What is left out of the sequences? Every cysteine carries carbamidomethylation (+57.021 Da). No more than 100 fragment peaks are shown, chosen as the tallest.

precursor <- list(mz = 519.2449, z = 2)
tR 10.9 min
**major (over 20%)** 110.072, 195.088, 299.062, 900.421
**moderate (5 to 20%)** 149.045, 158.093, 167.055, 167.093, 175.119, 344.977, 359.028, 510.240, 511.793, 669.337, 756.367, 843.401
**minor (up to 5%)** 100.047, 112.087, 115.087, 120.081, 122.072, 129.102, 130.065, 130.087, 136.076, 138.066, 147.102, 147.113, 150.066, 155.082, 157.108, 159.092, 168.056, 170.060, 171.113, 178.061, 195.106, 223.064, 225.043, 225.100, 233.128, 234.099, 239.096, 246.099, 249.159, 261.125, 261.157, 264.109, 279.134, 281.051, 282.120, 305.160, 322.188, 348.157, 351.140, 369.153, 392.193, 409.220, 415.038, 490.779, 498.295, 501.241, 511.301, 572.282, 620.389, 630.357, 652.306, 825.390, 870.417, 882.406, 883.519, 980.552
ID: HGSSPYSFR
How sure: firm
PTMs: none | Elemental formula: C46H64N14O14 | Calculated mass: 1036.4726 Da | Protein: Uncharacterized protein (CHLRE_11g467582v5, A0A2K3D7C7) | Residues the ladder does not order: none
Ions assigned: 110.072 [immonium H]; 112.087 [immonium R-NH3]; 120.081 [immonium F]; 136.076 [immonium Y]; 157.108 [y_1-H2O]; 158.093 [y_1-NH3]; 167.093 [a_2]; 175.119 [y_1]; 195.088 [b_2]; 233.128 [int. PY-CO]; 261.125 [int. PY]; 264.109 [b_3-H2O]; 282.120 [b_3]; 305.160 [y_2-NH3]; 322.188 [y_2]; 348.157 [int. SPY]; 351.140 [b_4-H2O]; 369.153 [b_4]; 392.193 [y_3-NH3]; 409.220 [y_3]; 510.240 [precursor-H2O(2+)]; 572.282 [y_4]; 652.306 [y_5-NH3]; 669.337 [y_5]; 756.367 [y_6]; 825.390 [y_7-H2O]; 843.401 [y_7]; 882.406 [y_8-H2O]; 900.421 [y_8]

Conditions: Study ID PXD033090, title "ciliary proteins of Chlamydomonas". Material from Chlamydomonas reinhardtii was analysed. Sample conditions: strain: 21gr (CC-1690, mt+); genotype: wild type; material: cilia. The digest was prepared with trypsin. Which instrument and fragmentation? Q Exactive HF and HCD.